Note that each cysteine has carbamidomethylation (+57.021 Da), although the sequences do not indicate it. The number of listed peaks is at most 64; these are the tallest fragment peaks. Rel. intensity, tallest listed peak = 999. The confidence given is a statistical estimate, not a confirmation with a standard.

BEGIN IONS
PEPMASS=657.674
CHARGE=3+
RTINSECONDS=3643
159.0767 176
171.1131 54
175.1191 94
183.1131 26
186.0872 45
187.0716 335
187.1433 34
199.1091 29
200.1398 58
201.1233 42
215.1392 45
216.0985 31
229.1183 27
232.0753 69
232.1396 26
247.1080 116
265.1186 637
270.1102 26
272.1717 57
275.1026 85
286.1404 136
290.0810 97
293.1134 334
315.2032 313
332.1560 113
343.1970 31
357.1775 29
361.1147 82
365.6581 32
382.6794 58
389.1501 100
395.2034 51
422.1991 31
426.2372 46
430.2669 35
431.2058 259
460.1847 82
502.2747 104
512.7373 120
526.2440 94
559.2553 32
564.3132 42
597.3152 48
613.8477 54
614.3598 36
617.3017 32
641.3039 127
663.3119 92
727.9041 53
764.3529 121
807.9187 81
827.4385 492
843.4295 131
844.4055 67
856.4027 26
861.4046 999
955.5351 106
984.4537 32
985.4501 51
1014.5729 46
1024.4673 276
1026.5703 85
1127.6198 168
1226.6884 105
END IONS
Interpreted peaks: 175.12 is y1+ | 502.27 is y4+ | 617.30 is y5+ | 827.44 is y7+ | 955.54 is y8+ | 1026.57 is y9+ | 1127.62 is y10+ | 564.31 is y10++ | 1226.69 is y11+ | 613.85 is y11++ | 727.90 is y13++ | 807.92 is y14++ | 843.43 is y15++ | 187.07 is b2+ | 286.14 is b3+ | 357.18 is b4+ | 159.08 is a2+ | 389.15 is CEV internal | 460.18 is EVAC internal
Possible peptides:
#1 GEVACEVVTAKPLDQAQR 0.99
Calculated monoisotopic mass: 1969.9891 Da
Matched intensity: 32%
Protein's organism: Bombyx mori
Order not shown by the fragments: G1-E2, E6-V7, P12-L13, Q15-Q17

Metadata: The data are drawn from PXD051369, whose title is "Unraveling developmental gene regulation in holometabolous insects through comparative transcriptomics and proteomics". The sample material stems from Bombyx mori. Experimental condition: material: whole animal; time: egg, freshly laid (white); stage: egg. The proteins were cleaved with trypsin. Note that the data were acquired on Orbitrap Exploris 480 with HCD fragmentation.